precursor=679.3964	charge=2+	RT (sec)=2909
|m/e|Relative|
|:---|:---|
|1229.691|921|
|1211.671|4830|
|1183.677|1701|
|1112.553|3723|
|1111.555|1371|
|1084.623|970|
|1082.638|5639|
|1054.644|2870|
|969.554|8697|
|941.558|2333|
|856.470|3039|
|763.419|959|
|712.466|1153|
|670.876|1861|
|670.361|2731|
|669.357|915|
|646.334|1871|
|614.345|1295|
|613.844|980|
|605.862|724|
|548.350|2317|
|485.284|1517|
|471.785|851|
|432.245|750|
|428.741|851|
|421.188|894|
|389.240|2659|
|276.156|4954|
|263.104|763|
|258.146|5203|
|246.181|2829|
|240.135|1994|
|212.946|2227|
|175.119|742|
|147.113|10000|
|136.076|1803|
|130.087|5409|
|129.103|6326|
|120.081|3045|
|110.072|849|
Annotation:
- 147.113: y1
- 276.156: y2
- 389.240: y3
- 712.466: y6
- 548.350: y9^2+
- 605.862: y10^2+
- 263.104: b2
- 646.334: b5
- 856.470: b7
- 428.741: b7^2+
- 969.554: b8
- 485.284: b8^2+
- 1082.638: b9
- 1211.671: b10
- 129.103: y1-18
- 130.087: y1-17
- 258.146: y2-18
- 941.558: a8
- 1054.644: a9
- 120.081: Imm-F
Likeliest peptide: FDNLRPLIIEK
ID confidence: 99%
Runners-up: nothing close
PTMs: none; Chemical formula: C63H104N16O17; Calculated monoisotopic mass: 1356.7765 Da; Error: +1.3 ppm; Explained intensity: 71%; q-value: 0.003; Taxon: Danio rerio

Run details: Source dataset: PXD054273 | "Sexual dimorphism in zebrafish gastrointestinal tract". The specimen is from Danio rerio. Sample details: material: gastrointestinal tract. The peptides result from digestion with trypsin. For these measurements the instrument was Q Exactive HF and fragmentation was done by HCD.